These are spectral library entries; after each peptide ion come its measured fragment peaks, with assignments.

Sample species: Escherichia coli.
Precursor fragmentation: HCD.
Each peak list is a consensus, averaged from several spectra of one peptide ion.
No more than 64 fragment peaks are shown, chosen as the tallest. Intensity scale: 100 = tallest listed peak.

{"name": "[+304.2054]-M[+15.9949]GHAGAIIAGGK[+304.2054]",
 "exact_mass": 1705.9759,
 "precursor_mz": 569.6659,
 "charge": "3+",
 "MZ": [166.1025, 423.2164, 387.6974, 201.1842, 110.0721, 219.1945, 163.0989, 323.2217, 309.6704, 323.6678, 636.3989, 565.3619, 205.1915, 359.1867, 355.6982, 165.1185, 160.0884, 203.1847, 175.1201, 409.2183, 391.2168, 147.1089, 451.3181, 305.2117, 145.1010, 223.2020, 163.1120, 143.1005, 221.1955, 465.7619, 162.0956, 141.1032, 479.7583, 139.0873, 158.0820, 161.1115, 145.1104, 149.1173, 159.1049, 508.3400, 749.4850, 277.6706, 130.0693, 141.0937, 157.0984, 291.6690, 845.4253, 327.1879, 143.1100, 129.1031, 452.2467, 167.0940, 101.0718, 345.1893, 176.1151, 781.4279, 509.2687, 445.2714, 646.3243, 169.0980, 153.1099, 418.2136, 433.7610, 157.1341],
 "y": [100, 97, 95, 86, 78, 66, 66, 42, 41, 38, 32, 31, 30, 27, 27, 25, 25, 25, 23, 23, 23, 23, 23, 22, 22, 21, 21, 20, 19, 18, 18, 18, 17, 16, 16, 15, 14, 14, 14, 13, 12, 12, 12, 12, 12, 10, 9, 9, 8, 8, 8, 8, 8, 7, 7, 7, 6, 6, 6, 6, 6, 6, 6, 5],
 "annotation": ["", "b6^2", "b5^2", "", "Imm-H", "", "", "", "", "b3^2", "y4", "y3", "", "b4^2", "", "", "", "", "", "", "", "", "y1", "whole tag", "", "", "", "", "", "", "", "", "b7^2", "", "", "", "", "", "", "y2", "y5", "", "", "", "", "", "b6", "", "", "", "b1", "", "", "", "", "b6-CH4SO", "b2", "b2-CH4SO", "b3", "", "", "", "", ""]}
Conf.: 0.99

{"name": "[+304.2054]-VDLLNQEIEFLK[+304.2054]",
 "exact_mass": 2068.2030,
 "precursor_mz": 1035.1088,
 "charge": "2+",
 "MZ": [451.3177, 212.1041, 201.1841, 219.1945, 519.3082, 934.5906, 821.5067, 1104.6991, 621.4249, 325.1890, 550.3875, 145.1010, 404.2801, 305.2116, 637.2987, 143.1006, 750.4681, 1217.7817, 632.3930, 205.1914, 203.1848, 1288.8220, 139.0874, 147.1093, 854.4025, 184.1096, 566.2622, 654.3207, 548.2511, 223.2022, 837.3781, 145.1105, 167.0826, 766.3388, 149.1173, 221.1953, 272.1256, 141.0938, 745.4772, 141.1032, 583.2839, 783.3648, 201.0883, 1038.5302, 1417.8586, 228.1353, 469.2474, 382.2115, 1116.6206, 450.3140, 859.5203, 1765.0171, 385.2108, 163.1119, 967.4812, 555.3191, 749.3152, 564.4034, 1137.5933, 484.2811, 259.0944, 987.5811, 365.1845, 251.1432],
 "y": [100, 93, 44, 40, 34, 33, 30, 29, 29, 26, 26, 21, 20, 20, 18, 17, 17, 17, 16, 16, 14, 14, 14, 13, 13, 13, 13, 12, 12, 12, 12, 12, 11, 11, 11, 11, 10, 10, 10, 10, 10, 9, 9, 9, 9, 9, 9, 9, 8, 8, 8, 8, 8, 7, 7, 7, 7, 7, 7, 6, 6, 6, 6, 6],
 "annotation": ["y1", "", "", "", "b2", "", "", "", "", "", "", "", "b1", "whole tag", "", "", "", "", "b3", "", "", "", "", "", "", "", "", "", "", "", "", "", "", "", "", "", "", "", "b4", "", "", "", "", "", "", "", "", "", "b7", "", "b5", "", "", "", "", "", "", "y2", "", "", "", "b6", "", ""]}
Conf.: 0.99

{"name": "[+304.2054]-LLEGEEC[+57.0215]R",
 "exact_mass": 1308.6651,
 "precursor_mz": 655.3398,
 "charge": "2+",
 "MZ": [201.1841, 110.0721, 1005.4703, 166.1025, 219.1944, 418.2960, 335.1511, 145.1008, 175.1200, 892.3852, 163.0985, 205.1913, 650.2583, 305.2103, 203.1844, 323.2218, 147.1093, 451.3177, 163.1117, 143.1012, 139.0873, 141.0937, 161.1115, 1167.5750, 318.1245, 141.1031, 159.1048, 158.0932, 143.1098, 779.3027, 162.0954, 223.2019, 149.1173, 160.0885, 158.0815, 165.1185, 157.0980, 136.0763, 102.0557, 259.0941, 133.0439, 221.1956, 464.1947, 304.2318, 101.0717, 531.3813, 846.4902, 440.2821, 433.2690, 390.3005, 145.1104, 1091.4856, 1163.5563, 651.2536, 104.0535, 217.1380, 534.3177, 417.2932, 660.4291, 1149.5614, 316.1146, 105.0952, 176.1140, 153.1107],
 "y": [100, 93, 63, 62, 57, 50, 44, 44, 42, 39, 35, 31, 30, 29, 28, 28, 26, 26, 26, 22, 22, 18, 18, 17, 17, 16, 16, 16, 16, 16, 16, 16, 16, 16, 15, 14, 14, 14, 14, 13, 13, 13, 12, 11, 10, 10, 10, 9, 9, 9, 9, 9, 8, 8, 8, 7, 7, 7, 6, 6, 6, 6, 6, 6],
 "annotation": ["", "", "", "", "", "b1", "y2", "", "y1", "y7", "", "", "y5", "whole tag", "", "", "", "", "", "", "", "", "", "", "y2-NH3", "", "", "y1-NH3", "", "y6", "", "", "", "", "", "", "", "", "Imm-E", "", "Imm-C(cam)", "", "y3", "", "", "b2", "b5", "", "", "a1", "", "", "", "y5 M+1", "", "", "", "", "b3", "", "int(EGE)", "", "", ""]}
Conf.: 0.99